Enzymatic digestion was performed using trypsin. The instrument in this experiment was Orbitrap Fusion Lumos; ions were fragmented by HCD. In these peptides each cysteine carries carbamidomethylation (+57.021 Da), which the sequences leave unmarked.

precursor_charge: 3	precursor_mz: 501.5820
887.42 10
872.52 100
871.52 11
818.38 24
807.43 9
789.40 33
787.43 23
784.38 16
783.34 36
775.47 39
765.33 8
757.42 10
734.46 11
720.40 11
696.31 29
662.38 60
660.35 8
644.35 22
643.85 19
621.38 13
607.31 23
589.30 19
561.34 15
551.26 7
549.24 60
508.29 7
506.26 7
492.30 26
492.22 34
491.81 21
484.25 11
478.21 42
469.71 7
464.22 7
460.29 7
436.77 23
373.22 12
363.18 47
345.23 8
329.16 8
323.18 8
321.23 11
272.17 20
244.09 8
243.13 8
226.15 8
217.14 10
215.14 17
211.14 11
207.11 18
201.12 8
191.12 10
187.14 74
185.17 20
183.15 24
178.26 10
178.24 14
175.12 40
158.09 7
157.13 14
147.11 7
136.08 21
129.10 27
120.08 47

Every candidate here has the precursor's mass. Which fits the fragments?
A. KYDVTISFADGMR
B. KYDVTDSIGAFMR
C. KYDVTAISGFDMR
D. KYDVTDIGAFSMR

Choice A, KYDVTISFADGMR.

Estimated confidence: almost certain, 99%
Peaks accounted for: 120.08: immonium F; 136.08: immonium Y; 158.09: y1-NH3; 175.12: y1; 363.18: y3; 478.21: y4; 506.26: b4; 549.24: y5; 589.30: b5-H2O; 607.31: b5; 696.31: y6; 720.40: b6; 765.33: y7-H2O; 783.34: y7; 807.43: b7